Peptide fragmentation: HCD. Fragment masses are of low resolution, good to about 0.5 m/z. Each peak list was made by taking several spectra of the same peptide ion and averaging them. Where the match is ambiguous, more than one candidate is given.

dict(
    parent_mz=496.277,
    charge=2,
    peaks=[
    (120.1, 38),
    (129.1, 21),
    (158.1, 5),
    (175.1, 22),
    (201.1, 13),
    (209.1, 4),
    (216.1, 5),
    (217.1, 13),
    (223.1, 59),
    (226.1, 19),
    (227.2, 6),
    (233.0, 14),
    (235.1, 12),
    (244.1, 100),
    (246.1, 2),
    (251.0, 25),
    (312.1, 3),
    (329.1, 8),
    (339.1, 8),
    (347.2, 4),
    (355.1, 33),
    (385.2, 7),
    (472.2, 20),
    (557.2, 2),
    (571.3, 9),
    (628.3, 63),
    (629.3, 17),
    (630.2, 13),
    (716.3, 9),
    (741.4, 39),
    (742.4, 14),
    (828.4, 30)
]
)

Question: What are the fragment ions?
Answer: y2 = 244.1, y4 = 472.2, y5 = 571.3, y6 = 628.3, y7 = 741.4, y8 = 828.4, b2 = 251.0, y1-H2O = 129.1, y2-H2O = 226.1, y3-H2O = 355.1, b2-H2O = 233.0, b3-NH3 = 347.2, a2 = 223.1, y6 M+1 = 629.3, y7 M+1 = 742.4

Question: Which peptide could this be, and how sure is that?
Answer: YSLGVVEPK
Estimated confidence: near certain

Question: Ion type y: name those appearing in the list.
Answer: y2, y4, y5, y6, y7 and y8.

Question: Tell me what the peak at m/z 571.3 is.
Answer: mz=571.3; ion=y5; description=the last 5 residues (VVEPK), charge 1+

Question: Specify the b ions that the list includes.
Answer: b2.

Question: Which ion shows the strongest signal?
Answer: The peak at m/z 244.1 is y2: the last 2 residues (PK), charge 1+.